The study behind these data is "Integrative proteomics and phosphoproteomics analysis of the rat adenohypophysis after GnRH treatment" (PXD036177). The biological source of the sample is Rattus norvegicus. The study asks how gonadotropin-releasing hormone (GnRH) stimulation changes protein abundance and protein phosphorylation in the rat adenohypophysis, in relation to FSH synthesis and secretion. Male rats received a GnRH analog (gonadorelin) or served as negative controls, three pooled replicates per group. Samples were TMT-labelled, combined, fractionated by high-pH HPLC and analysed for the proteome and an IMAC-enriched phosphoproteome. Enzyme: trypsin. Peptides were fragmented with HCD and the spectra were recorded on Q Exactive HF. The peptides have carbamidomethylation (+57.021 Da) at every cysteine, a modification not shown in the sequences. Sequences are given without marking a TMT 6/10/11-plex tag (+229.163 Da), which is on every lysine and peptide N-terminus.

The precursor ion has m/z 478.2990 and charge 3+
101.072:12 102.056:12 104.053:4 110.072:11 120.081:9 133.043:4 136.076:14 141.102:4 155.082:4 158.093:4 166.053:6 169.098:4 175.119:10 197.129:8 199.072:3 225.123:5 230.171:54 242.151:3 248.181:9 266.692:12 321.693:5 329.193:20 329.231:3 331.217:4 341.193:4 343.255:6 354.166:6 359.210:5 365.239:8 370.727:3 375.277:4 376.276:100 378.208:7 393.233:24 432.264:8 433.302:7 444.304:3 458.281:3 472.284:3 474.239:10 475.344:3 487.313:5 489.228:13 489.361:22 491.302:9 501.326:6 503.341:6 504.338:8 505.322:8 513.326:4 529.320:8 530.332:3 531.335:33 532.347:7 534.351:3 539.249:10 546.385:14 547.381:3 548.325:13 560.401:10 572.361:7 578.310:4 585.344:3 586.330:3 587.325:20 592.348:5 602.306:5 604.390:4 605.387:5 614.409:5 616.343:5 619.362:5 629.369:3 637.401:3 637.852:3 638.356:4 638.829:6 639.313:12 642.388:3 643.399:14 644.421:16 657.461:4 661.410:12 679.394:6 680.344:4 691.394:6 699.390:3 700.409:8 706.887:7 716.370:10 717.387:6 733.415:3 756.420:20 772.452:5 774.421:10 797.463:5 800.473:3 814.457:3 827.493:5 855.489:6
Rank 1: TTVIQDGIK
Estimated confidence: high, 99%
Mods: only the fixed ones | Theoretical neutral mass: 1431.8703 Da | Precursor mass error: +3.4 ppm | Intensity explained: 35% | Bonds covered: 8 of 8 | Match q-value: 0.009 | From protein: General transcription factor 3C polypeptide 1 (Gtf3c1, Q63505) | Protein's organism: Rattus norvegicus | Measured neutral mass: 1431.875 Da
Annotation:
immonium Q: 101.072
whole tag: 230.171
b1+: 331.217
y1+: 376.276
b2+: 432.264
y2+: 489.361
a3+: 503.341
b3-H2O+: 513.326
b3+: 531.335
y3+: 546.385
y4-H2O+: 643.399
b4+: 644.421
y4+: 661.410
y5-NH3+: 772.452